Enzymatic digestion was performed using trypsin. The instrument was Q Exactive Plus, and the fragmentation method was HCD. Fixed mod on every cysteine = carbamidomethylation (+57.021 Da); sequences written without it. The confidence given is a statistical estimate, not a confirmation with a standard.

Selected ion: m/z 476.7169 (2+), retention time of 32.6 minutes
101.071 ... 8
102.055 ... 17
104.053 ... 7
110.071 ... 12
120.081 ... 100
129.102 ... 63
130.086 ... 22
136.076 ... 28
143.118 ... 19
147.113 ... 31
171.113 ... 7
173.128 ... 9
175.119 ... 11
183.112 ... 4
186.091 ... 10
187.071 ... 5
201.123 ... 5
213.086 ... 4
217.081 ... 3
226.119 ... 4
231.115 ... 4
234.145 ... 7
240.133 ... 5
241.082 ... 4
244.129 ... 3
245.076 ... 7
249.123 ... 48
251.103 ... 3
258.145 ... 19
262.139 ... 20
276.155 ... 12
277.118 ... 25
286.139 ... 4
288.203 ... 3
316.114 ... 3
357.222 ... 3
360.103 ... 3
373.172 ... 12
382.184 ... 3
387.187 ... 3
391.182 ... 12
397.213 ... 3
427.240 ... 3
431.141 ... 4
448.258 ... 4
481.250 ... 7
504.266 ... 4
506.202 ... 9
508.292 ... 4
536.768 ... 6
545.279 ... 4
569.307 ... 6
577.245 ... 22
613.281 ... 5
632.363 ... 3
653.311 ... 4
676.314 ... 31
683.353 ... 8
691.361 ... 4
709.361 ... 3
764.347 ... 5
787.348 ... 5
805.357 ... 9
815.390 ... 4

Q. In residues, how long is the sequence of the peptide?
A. Its length is 8 residues.

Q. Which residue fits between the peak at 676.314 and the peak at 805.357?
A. With a residue mass of 129.043, glutamate (E) matches the gap of 129.043.

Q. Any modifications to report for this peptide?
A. Modifications to report: none.

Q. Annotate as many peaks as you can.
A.
147.113: y1
262.139: y2
391.182: y3
577.245: y5
676.314: y6
805.357: y7
277.118: b2
129.102: y1-H2O
130.086: y1-NH3
244.129: y2-H2O
373.172: y3-H2O
787.348: y7-H2O
249.123: a2
143.118: int VA-CO
171.113: int VA
187.071: int AD
217.081: int DE-CO
245.076: int DE
286.139: int VAD
316.114: int ADE
360.103: int DED
431.141: int ADED
102.055: E immonium
120.081: F immonium

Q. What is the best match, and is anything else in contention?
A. FEVADEDK
Posterior probability: 99%

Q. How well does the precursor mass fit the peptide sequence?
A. The computed m/z is 476.7165; the error is therefore +0.7 ppm.

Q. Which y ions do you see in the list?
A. y1, y2, y3, y5, y6 and y7.